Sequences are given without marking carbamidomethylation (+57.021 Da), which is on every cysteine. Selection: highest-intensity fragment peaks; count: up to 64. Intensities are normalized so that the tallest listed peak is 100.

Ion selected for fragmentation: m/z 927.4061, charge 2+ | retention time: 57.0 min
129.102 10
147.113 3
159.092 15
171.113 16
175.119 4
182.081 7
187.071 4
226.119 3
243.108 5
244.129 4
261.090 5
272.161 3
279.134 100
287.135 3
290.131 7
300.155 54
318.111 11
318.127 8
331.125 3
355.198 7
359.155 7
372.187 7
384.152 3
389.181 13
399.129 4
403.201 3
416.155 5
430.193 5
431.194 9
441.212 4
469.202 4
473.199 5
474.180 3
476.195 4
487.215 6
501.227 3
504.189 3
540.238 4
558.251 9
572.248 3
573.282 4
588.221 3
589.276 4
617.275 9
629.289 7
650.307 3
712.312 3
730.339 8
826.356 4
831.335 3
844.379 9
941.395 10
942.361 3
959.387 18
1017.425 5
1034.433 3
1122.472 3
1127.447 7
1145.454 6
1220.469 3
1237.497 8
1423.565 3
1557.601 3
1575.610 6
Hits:
1) LGEMWNN(deam)TAADDKQPY, 0.45
2) LGEMWN(deam)NTAADDKQPY, 0.45
Taxon: Homo sapiens
Observed mass: 1852.798 Da
Marked peaks (first sequence): immonium W at 159.092, b2 at 171.113, y1 at 182.081, int GE at 187.071, int QP at 226.119, int DK at 244.129, int EM at 261.090, a3 at 272.161, y2 at 279.134, int MW-CO at 290.131, b3 at 300.155, int GEM at 318.111, int MW at 318.127, int NN(deam)T at 331.125, int DDK at 359.155, int DKQ at 372.187, y3-H2O at 389.181, a4 at 403.201, int WNN(deam) at 416.155, int ADDK at 430.193, b4 at 431.194, int DDKQ at 487.215, int GEMW at 504.189, a5 at 589.276, b5 at 617.275, y12 2+ at 712.312

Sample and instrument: Taxon: Homo sapiens. Fragmentation mode: HCD.